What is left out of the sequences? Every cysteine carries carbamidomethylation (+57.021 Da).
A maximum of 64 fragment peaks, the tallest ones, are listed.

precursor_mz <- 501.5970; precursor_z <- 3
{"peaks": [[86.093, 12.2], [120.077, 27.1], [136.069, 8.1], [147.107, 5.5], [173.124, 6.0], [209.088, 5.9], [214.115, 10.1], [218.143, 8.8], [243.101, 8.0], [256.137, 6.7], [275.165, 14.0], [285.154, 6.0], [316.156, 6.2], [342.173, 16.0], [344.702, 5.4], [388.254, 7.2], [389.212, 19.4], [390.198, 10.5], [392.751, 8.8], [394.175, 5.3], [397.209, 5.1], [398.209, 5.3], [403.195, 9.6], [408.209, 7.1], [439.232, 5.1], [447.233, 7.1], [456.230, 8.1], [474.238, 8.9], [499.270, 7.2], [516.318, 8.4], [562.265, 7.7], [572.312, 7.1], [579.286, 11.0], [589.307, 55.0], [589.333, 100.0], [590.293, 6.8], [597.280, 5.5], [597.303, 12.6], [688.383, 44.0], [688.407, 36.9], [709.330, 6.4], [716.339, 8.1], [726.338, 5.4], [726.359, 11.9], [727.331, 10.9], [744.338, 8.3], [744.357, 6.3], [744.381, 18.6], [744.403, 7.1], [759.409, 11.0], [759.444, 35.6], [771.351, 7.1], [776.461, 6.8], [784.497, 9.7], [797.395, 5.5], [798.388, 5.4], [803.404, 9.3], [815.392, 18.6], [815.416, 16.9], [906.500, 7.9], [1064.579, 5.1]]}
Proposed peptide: VNQPASFAVSLNGAK
Match probability: 99%
PTMs: none; Molecular formula: C66H107N19O21; Calculated mass: 1501.7889 Da; Share of listed intensity explained: 43%; From protein: Filamin-A (FLNA, P21333); Order not shown by the fragments: V1-N2, A5-S6, S10-L11, N12-K15
Peak assignments: y4+ = 389.212; y6+ = 589.333; y7+ = 688.407; y7++ = 344.702; y8+ = 759.444; y9+ = 906.500; y11+ = 1064.579; b2+ = 214.115; b3+ = 342.173; b4+ = 439.232; b6+ = 597.303; b7+ = 744.357; b8+ = 815.416; y6-NH3+ = 572.312; b6-H2O+ = 579.286; b7-H2O+ = 726.359; b7-NH3+ = 727.331; b8-H2O+ = 797.395; b8-NH3+ = 798.388; internal PASFA = 474.238

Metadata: The sample analysed here came from Homo sapiens. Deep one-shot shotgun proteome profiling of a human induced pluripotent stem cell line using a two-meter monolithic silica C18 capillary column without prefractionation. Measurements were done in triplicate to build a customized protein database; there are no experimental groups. The sample: strain: induced pluripotent stem cell line 606A1, passage 46; material: cell lysate. The digest was prepared with trypsin. Instrument | TripleTOF 5600.